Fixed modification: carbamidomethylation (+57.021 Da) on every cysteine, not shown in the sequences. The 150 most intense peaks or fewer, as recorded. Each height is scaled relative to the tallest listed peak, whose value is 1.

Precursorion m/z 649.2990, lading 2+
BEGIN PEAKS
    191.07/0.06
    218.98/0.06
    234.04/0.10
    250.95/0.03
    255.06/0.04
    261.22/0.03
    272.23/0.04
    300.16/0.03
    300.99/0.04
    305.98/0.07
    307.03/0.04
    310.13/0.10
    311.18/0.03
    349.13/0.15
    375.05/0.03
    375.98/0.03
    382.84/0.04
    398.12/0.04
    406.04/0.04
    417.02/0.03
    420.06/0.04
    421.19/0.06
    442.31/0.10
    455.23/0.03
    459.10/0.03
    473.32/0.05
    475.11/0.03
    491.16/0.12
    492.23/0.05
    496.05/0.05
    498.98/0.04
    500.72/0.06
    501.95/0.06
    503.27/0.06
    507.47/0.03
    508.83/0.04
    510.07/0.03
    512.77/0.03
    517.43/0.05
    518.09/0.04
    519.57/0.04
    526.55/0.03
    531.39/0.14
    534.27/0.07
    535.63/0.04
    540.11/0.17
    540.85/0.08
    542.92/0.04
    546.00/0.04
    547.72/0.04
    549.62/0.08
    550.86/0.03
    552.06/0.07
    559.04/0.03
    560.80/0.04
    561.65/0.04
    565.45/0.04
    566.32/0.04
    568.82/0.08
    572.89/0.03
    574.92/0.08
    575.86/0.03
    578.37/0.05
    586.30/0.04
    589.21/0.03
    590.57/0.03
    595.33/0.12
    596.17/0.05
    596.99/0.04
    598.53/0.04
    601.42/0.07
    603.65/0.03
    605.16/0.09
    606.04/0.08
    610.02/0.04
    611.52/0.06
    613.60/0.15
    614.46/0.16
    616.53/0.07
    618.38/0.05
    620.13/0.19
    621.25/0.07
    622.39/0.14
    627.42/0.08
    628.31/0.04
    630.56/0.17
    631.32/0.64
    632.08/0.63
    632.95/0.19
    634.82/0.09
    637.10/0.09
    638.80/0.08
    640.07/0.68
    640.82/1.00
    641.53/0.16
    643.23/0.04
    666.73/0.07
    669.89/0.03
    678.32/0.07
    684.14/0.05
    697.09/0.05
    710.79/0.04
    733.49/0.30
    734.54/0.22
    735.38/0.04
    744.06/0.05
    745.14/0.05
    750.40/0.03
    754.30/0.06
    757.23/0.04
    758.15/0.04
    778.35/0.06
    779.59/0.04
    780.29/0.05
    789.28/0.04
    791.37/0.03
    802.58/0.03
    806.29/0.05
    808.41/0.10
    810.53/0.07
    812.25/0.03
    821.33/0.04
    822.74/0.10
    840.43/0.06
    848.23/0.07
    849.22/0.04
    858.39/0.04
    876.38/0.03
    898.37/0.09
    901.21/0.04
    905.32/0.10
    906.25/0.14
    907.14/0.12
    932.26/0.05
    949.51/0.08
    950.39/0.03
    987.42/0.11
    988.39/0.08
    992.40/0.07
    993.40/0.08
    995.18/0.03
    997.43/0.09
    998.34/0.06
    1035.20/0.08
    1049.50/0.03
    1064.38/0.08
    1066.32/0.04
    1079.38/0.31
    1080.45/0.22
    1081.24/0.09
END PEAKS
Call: AFSSGDLEAADSK
Chance of being right: 99%
Modifications: none; Molecular formula: C54H84N14O23; Monoisotopic mass: 1296.5834 Da; Error: +0.1 ppm; Intensity explained: 21%; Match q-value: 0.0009; Measured neutral mass: 1296.583 Da
Explained peaks: 234.04 [y2 +SK], 349.13 [y3 +D], 420.06 [y4 +A], 491.16 [y5 +A], 620.13 [y6 +E], 905.32 [y9 +GDL], 992.40 [y10 +S], 1079.38 [y11 +S], 540.11 [y11^2+], 218.98 [b2 +AF], 305.98 [b3 +S], 678.32 [b7], 1064.38 [b11], 375.05 [b4-H2O], 789.28 [b8-H2O], 191.07 [a2], 640.07 [precursor-H2O^2+], 492.23 [y5 isotope], 621.25 [y6 isotope], 1080.45 [y11 isotope]

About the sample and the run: The proteins underwent trypsin digestion. Fragmentation was carried out by CID. Expect fragment mass errors of up to 0.5 m/z.